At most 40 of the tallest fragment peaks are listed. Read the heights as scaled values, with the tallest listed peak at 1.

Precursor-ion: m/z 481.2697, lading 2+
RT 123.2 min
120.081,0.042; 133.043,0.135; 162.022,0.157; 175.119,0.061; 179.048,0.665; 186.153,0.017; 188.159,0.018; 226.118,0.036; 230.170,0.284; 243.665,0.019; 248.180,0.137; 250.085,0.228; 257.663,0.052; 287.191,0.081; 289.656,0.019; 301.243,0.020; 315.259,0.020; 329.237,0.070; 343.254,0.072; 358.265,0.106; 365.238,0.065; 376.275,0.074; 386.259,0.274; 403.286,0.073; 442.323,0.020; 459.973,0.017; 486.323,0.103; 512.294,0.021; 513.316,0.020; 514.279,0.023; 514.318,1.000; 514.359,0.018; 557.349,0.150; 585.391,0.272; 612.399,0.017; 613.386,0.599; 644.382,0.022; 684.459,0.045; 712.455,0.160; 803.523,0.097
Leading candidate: [TMT6plex]-GVQVVAC[Carbamidomethyl]
Confidence: near certain
Mods: a TMT 6/10/11-plex tag on the N-terminus and carbamidomethylation on C7
Molecular formula: C38[13C]4H73N10[15N]O12S
Explained intensity: 74%
Backbone bonds with an ion: 6 of 6
Source protein: Peroxiredoxin-5, mitochondrial (PRDX5, P30044)
Residues the ladder does not order: none
Assignments:
120.081,0.042 ?; 133.043,0.135 immonium C(cam); 162.022,0.157 ?; 175.119,0.061 ?; 179.048,0.665 y1; 186.153,0.017 ?; 188.159,0.018 ?; 226.118,0.036 ?; 230.170,0.284 intact tag; 243.665,0.019 ?; 248.180,0.137 ?; 250.085,0.228 y2; 257.663,0.052 ?; 287.191,0.081 b1; 289.656,0.019 ?; 301.243,0.020 ?; 315.259,0.020 ?; 329.237,0.070 ?; 343.254,0.072 ?; 358.265,0.106 a2; 365.238,0.065 ?; 376.275,0.074 ?; 386.259,0.274 b2; 403.286,0.073 ?; 442.323,0.020 ?; 459.973,0.017 ?; 486.323,0.103 a3; 512.294,0.021 ?; 513.316,0.020 ?; 514.279,0.023 ?; 514.318,1.000 b3; 514.359,0.018 ?; 557.349,0.150 ?; 585.391,0.272 a4; 612.399,0.017 ?; 613.386,0.599 b4; 644.382,0.022 ?; 684.459,0.045 a5; 712.455,0.160 b5; 803.523,0.097 ?

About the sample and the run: Species: Homo sapiens. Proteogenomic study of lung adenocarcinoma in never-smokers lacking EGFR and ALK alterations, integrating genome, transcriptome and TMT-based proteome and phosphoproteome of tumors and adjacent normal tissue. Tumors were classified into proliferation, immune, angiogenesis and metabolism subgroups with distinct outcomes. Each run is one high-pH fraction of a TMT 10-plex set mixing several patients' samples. Experimental condition: material: lung tissue; clinical group: never-smoker lung adenocarcinoma without EGFR or ALK alteration; extract: tryptic peptides, high-pH reversed-phase fraction, global proteome; fraction: 14. enzyme=trypsin. Acquisition details: instrument Q Exactive, fragmentation HCD.